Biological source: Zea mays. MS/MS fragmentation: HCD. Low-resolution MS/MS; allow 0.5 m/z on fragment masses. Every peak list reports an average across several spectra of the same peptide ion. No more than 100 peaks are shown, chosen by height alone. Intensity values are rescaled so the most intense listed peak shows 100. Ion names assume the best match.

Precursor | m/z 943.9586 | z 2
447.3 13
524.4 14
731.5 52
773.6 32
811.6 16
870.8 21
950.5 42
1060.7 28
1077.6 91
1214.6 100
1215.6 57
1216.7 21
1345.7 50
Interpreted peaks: 731.5 -> y7, 1077.6 -> y10 +QSM, 1214.6 -> y11 +H, 1345.7 -> y12 +M, 773.6 -> y14^2 +SL, 1060.7 -> y10-17, 524.4 -> b5-18, 1215.6 -> y11 13C
Interpretation: IIDSLMHQSMGEGALER [probable]
Modifications: none | Molecular formula: C78H131N23O27S2 | Theoretical neutral mass: 1885.9026 Da | Matched intensity: 79% | Backbone bonds with an ion: 5 of 16